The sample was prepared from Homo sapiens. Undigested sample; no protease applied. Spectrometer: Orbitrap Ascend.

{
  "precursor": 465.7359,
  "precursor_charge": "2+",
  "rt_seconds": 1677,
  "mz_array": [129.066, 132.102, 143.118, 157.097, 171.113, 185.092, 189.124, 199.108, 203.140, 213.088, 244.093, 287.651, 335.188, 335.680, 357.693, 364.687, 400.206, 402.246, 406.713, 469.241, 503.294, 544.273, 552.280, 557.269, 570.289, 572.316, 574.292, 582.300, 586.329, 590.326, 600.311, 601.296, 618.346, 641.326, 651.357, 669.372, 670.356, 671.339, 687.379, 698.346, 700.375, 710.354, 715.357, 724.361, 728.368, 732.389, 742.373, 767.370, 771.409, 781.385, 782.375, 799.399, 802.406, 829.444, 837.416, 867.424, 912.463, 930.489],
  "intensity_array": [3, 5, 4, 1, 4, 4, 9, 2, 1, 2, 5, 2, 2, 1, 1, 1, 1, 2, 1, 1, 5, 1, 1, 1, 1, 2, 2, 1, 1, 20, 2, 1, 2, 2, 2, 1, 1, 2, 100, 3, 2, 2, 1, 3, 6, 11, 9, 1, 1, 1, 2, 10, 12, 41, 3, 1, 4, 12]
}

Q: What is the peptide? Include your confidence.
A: GADPSTRNL, secure, 99%

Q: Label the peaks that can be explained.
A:
  132.102 y1
  402.246 y3
  503.294 y4
  590.326 y5
  687.379 y6
  802.406 y7
  129.066 b2
  244.093 b3
  572.316 y5-18
  669.372 y6-18
  670.356 y6-17
  335.188 y6-18^2+
  335.680 y6-17^2+
  157.097 int PS-28
  185.092 int PS
  213.088 int DP
Apparently also in the isolation window: TPNKETAGL, charge 2, m/z 465.75; its peaks: y2 189.124, b2 199.108, b5 570.289, y6 618.346, b6 671.339, y7 732.389, b7 742.373, b8 799.399, y8 829.444